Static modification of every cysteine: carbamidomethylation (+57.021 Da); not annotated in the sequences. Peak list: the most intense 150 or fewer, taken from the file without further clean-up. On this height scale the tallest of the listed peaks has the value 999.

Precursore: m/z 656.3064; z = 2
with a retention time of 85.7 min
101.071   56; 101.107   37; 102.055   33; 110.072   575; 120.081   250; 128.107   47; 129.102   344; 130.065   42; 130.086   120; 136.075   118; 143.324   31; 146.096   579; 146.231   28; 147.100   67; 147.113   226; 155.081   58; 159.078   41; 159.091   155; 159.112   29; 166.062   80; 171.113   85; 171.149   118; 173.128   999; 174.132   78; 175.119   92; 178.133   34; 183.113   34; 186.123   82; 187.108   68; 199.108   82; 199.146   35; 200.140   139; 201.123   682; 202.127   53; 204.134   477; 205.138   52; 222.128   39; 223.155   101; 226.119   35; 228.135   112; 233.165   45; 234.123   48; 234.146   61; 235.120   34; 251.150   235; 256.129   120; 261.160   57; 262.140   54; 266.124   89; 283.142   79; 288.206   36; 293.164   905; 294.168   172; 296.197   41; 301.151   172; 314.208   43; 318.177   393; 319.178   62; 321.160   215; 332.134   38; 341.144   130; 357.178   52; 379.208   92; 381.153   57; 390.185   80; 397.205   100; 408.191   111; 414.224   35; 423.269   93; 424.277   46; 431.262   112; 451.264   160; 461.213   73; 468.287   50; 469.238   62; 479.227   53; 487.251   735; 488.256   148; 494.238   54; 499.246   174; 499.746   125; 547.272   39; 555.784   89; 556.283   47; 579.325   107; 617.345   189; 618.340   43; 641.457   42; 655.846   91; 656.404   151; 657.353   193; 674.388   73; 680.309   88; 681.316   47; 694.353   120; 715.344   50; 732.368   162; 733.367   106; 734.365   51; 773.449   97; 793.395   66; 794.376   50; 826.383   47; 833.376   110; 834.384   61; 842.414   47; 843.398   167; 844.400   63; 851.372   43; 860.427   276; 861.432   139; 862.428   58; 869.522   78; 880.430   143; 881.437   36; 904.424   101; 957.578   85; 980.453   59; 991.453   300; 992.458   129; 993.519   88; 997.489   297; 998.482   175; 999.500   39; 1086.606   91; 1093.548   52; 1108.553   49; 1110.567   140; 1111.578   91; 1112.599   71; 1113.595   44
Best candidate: [+26.0157]-FFSASCVPGADK
Estimated confidence: fairly confident
Mods: an acetaldehyde adduct on the N-terminus
Calculated mass: 1310.5965 Da
Mass error: +1.3 ppm
Matched intensity: 30%
Bond coverage: 6 of 11
Neutral mass: 1310.598 Da
Order not fixed by the main ion series: F1-F2, S5-V7, P8-A10
Fragment matches: [(293.16, "a2"), (487.25, "y5"), (146.10, "a1"), (129.10, "y1-H2O"), (991.45, "y10"), (120.08, "imm(F)"), (147.11, "y1"), (321.16, "b2"), (294.17, "a2 M+1"), (488.26, "y5 M+1"), (341.14, "internal-PGAD"), (992.46, "y10 M+1"), (130.09, "y1-NH3"), (408.19, "b3"), (833.38, "y8"), (904.42, "y9"), (390.19, "b3-H2O"), (461.21, "b4-H2O"), (147.10, "a1 M+1"), (469.24, "y5-H2O"), (834.38, "y8 M+1"), (262.14, "y2"), (479.23, "b4"), (101.11, "imm(K)"), (226.12, "internal-PGA")]

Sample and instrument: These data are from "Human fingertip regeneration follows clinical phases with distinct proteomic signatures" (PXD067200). The sample originates from Homo sapiens. Experimental condition: material: wound fluid; clinical group: fingertip amputation wound; treatment: silicone finger cap. Protein cleavage by trypsin. The peptides were measured on Q Exactive HF.